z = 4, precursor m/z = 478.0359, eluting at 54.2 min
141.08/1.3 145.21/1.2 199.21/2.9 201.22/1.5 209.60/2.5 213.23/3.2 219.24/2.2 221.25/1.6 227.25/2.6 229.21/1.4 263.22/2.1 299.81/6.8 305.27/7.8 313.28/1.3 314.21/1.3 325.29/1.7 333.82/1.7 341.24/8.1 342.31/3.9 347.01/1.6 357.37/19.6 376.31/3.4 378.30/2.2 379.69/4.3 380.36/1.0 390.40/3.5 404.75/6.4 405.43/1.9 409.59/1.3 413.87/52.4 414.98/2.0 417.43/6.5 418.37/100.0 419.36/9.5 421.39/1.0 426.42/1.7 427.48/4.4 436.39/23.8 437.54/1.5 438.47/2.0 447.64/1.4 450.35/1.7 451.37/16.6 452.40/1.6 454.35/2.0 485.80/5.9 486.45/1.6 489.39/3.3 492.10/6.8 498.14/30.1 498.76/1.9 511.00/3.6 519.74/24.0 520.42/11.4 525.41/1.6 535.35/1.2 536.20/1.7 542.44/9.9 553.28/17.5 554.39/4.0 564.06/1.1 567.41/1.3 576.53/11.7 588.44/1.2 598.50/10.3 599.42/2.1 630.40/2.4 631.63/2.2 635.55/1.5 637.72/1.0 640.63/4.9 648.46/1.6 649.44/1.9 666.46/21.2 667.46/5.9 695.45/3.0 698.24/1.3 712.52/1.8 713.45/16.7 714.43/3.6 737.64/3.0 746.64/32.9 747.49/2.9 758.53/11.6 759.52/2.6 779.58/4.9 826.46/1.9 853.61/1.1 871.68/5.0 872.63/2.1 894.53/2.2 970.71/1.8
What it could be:
* [iTRAQ8plex]-IPDQLVILDM[Oxidation]K[iTRAQ8plex], probability 99%
Formula: C72[13C]14H149N19[15N]2O24S
Precursor error: -3.7 ppm
Intensity explained: 61%
From protein: Transmembrane emp24 domain-containing protein 10 (Tmed10, Q63584)
Neutral mass: 1908.114 Da
Annotation:
mz,ion
418.37,b1
413.87,y4^2
746.64,y10^2
519.74,y6^2
436.39,b5^2
357.37,y3^2
713.45,y3
451.37,y1
576.53,y7^2
758.53,b4
598.50,y2
542.44,b7^2
419.36,b1+i
299.81,y2^2
871.68,b5
640.63,y8^2
714.43,y3+i
390.40,a1
695.45,y3-H2O
759.52,b4+i
630.40,b3
599.42,y2+i
872.63,b5+i
452.40,y1+i

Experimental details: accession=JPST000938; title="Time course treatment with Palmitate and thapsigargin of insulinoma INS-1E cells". Material from Rattus rattus was analysed. Conditions of this sample: material: INS-1E insulinoma cells; strain: INS-1E. Proteins were proteolysed with trypsin. Acquisition: CID on LTQ Orbitrap Velos. Fragments were measured at unit resolution, so match them within 0.5 m/z.